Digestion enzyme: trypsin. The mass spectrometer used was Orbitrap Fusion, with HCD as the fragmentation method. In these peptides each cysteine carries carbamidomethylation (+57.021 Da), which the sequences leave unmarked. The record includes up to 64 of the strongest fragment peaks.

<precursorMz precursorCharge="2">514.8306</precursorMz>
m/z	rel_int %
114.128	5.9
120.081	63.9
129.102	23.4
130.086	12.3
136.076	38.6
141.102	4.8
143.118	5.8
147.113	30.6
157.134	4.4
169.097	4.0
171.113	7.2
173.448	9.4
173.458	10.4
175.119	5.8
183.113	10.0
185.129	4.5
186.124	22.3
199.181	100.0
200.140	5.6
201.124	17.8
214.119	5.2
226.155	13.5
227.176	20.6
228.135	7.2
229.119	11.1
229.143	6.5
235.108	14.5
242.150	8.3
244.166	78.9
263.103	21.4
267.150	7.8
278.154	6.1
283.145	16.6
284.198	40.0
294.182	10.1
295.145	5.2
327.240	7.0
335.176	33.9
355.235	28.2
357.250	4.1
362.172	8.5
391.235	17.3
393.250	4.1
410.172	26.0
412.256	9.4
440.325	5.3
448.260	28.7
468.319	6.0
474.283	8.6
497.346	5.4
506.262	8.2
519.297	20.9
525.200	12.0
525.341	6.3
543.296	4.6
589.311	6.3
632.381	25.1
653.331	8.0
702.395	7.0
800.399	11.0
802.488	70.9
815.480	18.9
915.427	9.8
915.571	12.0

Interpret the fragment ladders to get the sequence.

At charge 2+, a precursor m/z of 514.8306 gives a neutral mass of 1027.647 Da.

With water plus a proton (19.018) as the starting point, the y ladder from the C-terminus reads:
y1 147.113: +128.095 = K
y2 278.154: +131.041 = M
y3 335.176: +57.022 = G
y4 448.260: +113.084 = L/I
y5 519.297: +71.037 = A
y6 632.381: +113.084 = L/I
y8 802.488: +170.107 = a mass that would fit A + V, or G + L/I
y9 915.571: +113.083 = L/I
How far from the last y ion to MH+? 113.08 = L/I

b series (read from the N-terminus; start 1.007, a proton):
b2 227.176: +226.169 = a mass that would fit L/I + L/I
b3 284.198: +57.022 = G

The complement of y 632.381 lies 113.08 from b 284.198: L/I

Spectrum assigned to IIGILALGMK (calc. 1027.646 Da). Note that the steps do not separate L from I.

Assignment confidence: confident, 99%
Fragment annotation: 129.102 [y(1)-18]; 130.086 [y(1)-17]; 147.113 [y(1)]; 199.181 [a(2)]; 227.176 [b(2)]; 242.150 [internal ALG]; 278.154 [y(2)]; 284.198 [b(3)]; 335.176 [y(3)]; 355.235 [internal GILA]; 448.260 [y(4)]; 519.297 [y(5)]; 632.381 [y(6)]; 802.488 [y(8)]; 915.571 [y(9)]
Looks chimeric with: IDFFDFPK (2+, m/z 514.76): 229.119 [b(2)]; 244.166 [y(2)]; 391.235 [y(3)]; 506.262 [y(4)]; 653.331 [y(5)]; 800.399 [y(6)]; 915.427 [y(7)]